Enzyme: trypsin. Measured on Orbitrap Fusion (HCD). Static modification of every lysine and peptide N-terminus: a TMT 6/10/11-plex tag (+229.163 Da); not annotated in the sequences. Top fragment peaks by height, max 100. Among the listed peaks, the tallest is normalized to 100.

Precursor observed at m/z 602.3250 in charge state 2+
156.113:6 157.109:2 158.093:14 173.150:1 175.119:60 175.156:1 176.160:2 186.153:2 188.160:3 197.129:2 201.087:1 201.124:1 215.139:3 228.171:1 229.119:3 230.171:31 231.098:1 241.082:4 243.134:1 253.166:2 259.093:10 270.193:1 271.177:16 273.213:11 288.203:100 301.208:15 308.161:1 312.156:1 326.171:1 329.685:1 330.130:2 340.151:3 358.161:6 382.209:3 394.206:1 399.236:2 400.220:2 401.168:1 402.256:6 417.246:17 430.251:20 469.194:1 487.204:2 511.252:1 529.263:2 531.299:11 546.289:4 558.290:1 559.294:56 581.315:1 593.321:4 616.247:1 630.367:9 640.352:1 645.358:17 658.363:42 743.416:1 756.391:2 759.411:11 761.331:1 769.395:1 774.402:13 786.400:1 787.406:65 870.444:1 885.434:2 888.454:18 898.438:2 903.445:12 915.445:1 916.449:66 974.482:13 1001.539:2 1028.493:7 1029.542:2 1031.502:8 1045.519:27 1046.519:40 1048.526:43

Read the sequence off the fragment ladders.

The neutral mass calculated from the precursor m/z 602.3250 and charge 2+ is 1202.635 Da.

y ladder, read from the C-terminal end, beginning with water plus a proton (19.018):
y1 175.119: +156.101 = R
y2 288.203: +113.084 = L/I
y3 417.246: +129.043 = E
y4 546.289: +129.043 = E
y5 645.358: +99.069 = V
y6 774.402: +129.044 = E
y7 903.445: +129.043 = E
From the final y ion to the whole peptide (MH+): 300.20 = A with the terminal +229.16

b ladder, starting at 1.007 for a proton, read from the N-terminus:
b1 301.208: +300.201 = A with the terminal +229.16
b2 430.251: +129.043 = E
b3 559.294: +129.043 = E
b4 658.363: +99.069 = V
b5 787.406: +129.043 = E
b6 916.449: +129.043 = E
b7 1029.542: +113.093 = L/I
Delta (MH+ - H2O - last b): 156.09 = R

For the matched peptide, AEEVEEIR, the calculated mass is 1202.635 Da. These steps cannot tell L from I.

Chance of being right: 99%
Fragment matches:
| m/z | ion |
|---|---|
| 175.119 | y1 +R |
| 288.203 | y2 +I |
| 417.246 | y3 +E |
| 546.289 | y4 +E |
| 645.358 | y5 +V |
| 774.402 | y6 +E |
| 903.445 | y7 +E |
| 301.208 | b1 +A |
| 430.251 | b2 +E |
| 559.294 | b3 +E |
| 658.363 | b4 +V |
| 787.406 | b5 +E |
| 916.449 | b6 +E |
| 1029.542 | b7 +I |
| 157.109 | y1-H2O |
| 158.093 | y1-NH3 |
| 270.193 | y2-H2O |
| 271.177 | y2-NH3 |
| 399.236 | y3-H2O |
| 400.220 | y3-NH3 |
| 529.263 | y4-NH3 |
| 756.391 | y6-H2O |
| 885.434 | y7-H2O |
| 640.352 | b4-H2O |
| 769.395 | b5-H2O |
| 898.438 | b6-H2O |
| 273.213 | a1 |
| 402.256 | a2 |
| 531.299 | a3 |
| 630.367 | a4 |
| 759.411 | a5 |
| 888.454 | a6 |
| 1001.539 | a7 |
| 593.321 | prec-H2O(2+) |
| 201.124 | internal-EV-CO |
| 215.139 | internal-EI-CO |
| 229.119 | internal-EV |
| 231.098 | internal-EE-CO |
| 241.082 | internal-EE-H2O |
| 243.134 | internal-EI |
| 259.093 | internal-EE |
| 340.151 | internal-EEV-H2O |
| 358.161 | internal-EEV |
| 487.204 | internal-EEVE |
| 230.171 | tag ion |